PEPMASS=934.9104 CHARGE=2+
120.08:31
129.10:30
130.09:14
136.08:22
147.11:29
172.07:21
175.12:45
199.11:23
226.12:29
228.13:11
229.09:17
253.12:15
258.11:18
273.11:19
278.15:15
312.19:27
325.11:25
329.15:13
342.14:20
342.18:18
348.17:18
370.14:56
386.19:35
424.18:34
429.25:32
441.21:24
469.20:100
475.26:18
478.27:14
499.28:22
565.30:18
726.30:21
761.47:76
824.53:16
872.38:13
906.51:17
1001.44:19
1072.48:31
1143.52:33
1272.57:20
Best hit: (pyro)-QSGNVQEAAEC(cam)FSSLMK (confidence 99%)
Mods: cyclisation to pyroglutamate on the N-terminus and carbamidomethylation on C11; Elemental formula: C77H121N21O29S2; Theoretical neutral mass: 1867.8080 Da; Explained intensity: 48%; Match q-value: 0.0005; Protein's organism: Spodoptera frugiperda; Residues whose order the peaks leave open: Q1-N4, E10-F12, S14-L15
Assigned peaks: 469.20 b(5); 370.14 b(4); 1143.52 y(10); 1072.48 y(9); 120.08 imm(F); 129.10 y(1)-H2O; 147.11 y(1); 441.21 a(5); 726.30 b(7); 342.14 a(4); 1272.57 y(11); 1001.44 y(8); 565.30 y(5); 342.18 int NVQ; 278.15 y(2); 478.27 y(4); 130.09 y(1)-NH3; 329.15 int QEA

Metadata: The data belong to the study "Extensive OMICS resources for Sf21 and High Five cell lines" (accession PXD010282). The study covers Spodoptera frugiperda and Trichoplusia ni. Recorded for this sample: strain: Sf21; material: cells; extract: tryptic peptides, high pH reversed-phase prefractionated; method: MaxQuant Andromeda peak list, HCD FTMS. Digestion of the proteins employed trypsin. The software merged each recognised isotope cluster into one peak at charge 1.